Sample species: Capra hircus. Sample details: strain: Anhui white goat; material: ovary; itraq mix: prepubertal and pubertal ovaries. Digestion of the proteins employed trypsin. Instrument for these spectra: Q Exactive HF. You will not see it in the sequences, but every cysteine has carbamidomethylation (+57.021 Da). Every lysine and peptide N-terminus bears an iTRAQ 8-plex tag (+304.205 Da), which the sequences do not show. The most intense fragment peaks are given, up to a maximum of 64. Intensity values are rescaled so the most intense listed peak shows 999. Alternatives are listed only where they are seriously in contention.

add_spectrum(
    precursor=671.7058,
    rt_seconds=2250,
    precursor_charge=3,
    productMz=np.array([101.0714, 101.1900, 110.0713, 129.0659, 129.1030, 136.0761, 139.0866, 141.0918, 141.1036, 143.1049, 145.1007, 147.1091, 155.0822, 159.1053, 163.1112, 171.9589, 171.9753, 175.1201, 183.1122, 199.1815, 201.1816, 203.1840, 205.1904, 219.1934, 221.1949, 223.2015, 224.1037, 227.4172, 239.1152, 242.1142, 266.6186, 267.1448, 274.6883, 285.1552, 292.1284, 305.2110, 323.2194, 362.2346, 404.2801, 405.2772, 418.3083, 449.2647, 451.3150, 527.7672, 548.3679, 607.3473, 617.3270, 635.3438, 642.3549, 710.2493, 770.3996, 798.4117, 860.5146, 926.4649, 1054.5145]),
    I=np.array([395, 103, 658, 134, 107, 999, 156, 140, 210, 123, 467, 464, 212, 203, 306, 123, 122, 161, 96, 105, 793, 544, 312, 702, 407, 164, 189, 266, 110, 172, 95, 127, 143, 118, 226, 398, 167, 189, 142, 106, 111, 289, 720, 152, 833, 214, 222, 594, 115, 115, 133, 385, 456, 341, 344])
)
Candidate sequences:
1) GSWYQQVPGSAPK [99%]
Error: +0.7 ppm
Explained intensity: 44%
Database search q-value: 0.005
From protein: Ig-like domain-containing protein (A0A452E8D3)
Observed mass: 2012.096 Da
Termini: one end was not made by the enzyme
Stretches of unproven order: P8-A11
Interpreted peaks:
451.3150  y1
548.3679  y2
274.6883  y2^2+
860.5146  y6
362.2346  b1
449.2647  b2
635.3438  b3
798.4117  b4
926.4649  b5
1054.5145  b6
617.3270  b3-H2O
607.3473  a3
224.1037  internal-PGS-H2O
242.1142  internal-PGS
101.0714  Q immonium
136.0761  Y immonium
305.2110  cleaved tag